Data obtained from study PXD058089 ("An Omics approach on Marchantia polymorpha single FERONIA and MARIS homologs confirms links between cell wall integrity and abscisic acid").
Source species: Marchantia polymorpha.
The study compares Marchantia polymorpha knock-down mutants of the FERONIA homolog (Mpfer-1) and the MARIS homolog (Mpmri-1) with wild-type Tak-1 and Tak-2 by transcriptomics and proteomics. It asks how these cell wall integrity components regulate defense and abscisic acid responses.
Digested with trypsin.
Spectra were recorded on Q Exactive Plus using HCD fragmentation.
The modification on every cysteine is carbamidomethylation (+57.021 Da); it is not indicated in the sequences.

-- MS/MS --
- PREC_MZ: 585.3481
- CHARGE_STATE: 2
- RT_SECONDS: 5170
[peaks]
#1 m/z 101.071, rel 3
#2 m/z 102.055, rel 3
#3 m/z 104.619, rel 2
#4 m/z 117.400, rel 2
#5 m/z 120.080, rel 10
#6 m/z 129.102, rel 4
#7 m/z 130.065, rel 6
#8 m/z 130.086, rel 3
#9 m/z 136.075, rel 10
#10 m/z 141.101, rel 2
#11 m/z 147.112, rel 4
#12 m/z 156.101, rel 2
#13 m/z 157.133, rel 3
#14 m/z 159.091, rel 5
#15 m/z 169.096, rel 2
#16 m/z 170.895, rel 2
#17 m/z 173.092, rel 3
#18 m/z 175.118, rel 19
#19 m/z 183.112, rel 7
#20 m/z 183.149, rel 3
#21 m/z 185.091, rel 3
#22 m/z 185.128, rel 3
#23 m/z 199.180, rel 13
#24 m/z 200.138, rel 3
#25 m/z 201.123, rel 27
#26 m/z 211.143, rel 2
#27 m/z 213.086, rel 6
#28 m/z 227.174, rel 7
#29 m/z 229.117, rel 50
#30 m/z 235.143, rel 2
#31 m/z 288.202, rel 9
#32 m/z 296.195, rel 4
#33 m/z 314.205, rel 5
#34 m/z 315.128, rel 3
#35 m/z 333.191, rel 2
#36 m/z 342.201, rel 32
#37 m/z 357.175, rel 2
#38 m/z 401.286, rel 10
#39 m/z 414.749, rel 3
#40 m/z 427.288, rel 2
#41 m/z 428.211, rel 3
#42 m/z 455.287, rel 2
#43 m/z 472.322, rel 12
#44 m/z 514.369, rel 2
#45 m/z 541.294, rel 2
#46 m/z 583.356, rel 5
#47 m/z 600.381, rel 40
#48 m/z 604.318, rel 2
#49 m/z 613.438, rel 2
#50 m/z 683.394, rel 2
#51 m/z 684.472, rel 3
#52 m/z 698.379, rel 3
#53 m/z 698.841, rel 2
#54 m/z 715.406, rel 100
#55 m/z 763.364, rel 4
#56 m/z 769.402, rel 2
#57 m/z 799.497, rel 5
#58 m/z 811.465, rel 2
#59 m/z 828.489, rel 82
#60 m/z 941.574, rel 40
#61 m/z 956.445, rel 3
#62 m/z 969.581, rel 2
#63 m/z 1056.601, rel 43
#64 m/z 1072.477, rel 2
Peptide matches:
  IDILDQALLR 99%
Formula: C52H92N14O16
Mass error: +0.1 ppm
Explained intensity: 81%
Neutral mass: 1168.682 Da
Ions assigned: 101.071 = immonium Q, 157.133 = AL-CO internal, 175.118 = y1, 185.128 = AL internal, 199.180 = IL-CO internal, 201.123 = a2, 227.174 = IL internal, 229.117 = b2, 288.202 = y2, 314.205 = a3, 315.128 = DQA internal, 342.201 = b3, 357.175 = LDQ internal, 401.286 = y3, 414.749 = y7^2, 427.288 = a4, 428.211 = LDQA internal, 455.287 = b4, 472.322 = y4, 583.356 = y5-NH3, 600.381 = y5, 715.406 = y6, 769.402 = b7, 811.465 = y7-NH3, 828.489 = y7, 941.574 = y8, 1056.601 = y9